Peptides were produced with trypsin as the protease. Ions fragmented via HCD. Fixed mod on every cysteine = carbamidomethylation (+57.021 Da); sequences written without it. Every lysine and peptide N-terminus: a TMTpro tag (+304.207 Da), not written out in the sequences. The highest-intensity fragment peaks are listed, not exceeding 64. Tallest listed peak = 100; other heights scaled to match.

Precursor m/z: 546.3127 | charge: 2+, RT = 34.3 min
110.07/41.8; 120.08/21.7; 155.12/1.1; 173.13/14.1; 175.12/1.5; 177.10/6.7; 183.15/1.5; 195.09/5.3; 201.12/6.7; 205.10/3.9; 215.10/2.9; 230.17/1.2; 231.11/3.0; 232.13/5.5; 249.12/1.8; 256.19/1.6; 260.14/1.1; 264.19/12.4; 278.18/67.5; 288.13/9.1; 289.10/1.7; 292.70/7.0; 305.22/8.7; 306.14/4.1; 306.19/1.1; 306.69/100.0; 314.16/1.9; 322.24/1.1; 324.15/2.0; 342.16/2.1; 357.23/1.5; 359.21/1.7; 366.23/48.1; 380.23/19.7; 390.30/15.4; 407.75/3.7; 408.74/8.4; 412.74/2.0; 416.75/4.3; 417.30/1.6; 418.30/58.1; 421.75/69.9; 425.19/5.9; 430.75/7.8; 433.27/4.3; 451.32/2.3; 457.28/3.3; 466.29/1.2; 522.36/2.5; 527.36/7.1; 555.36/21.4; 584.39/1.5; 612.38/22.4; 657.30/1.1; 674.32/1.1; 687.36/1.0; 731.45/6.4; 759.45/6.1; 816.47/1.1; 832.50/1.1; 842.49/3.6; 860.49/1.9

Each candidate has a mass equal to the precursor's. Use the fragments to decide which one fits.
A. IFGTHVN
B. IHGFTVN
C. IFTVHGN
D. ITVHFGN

B = IHGFTVN. The b and y ions that match come to 5 for A, 9 for B, 2 for C and 2 for D.

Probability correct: 90%
Marked peaks:
ion	m/z
imm H	110.07
imm F	120.08
int. TV-CO	173.13
int. GF-CO	177.10
int. HG	195.09
int. TV	201.12
int. GF	205.10
y2-NH3	215.10
int. FT-H2O	231.11
y2	232.13
int. FT	249.12
int. GFT-H2O	288.13
intact tag	305.22
int. GFT	306.14
int. HGF	342.16
b4++	380.23
a1	390.30
b1	418.30
b5-H2O++	421.75
b5++	430.75
a2	527.36
b2	555.36
a3	584.39
b3	612.38
y6-NH3	657.30
y6	674.32
a4	731.45
b4	759.45
a5	832.50
b5-H2O	842.49
b5	860.49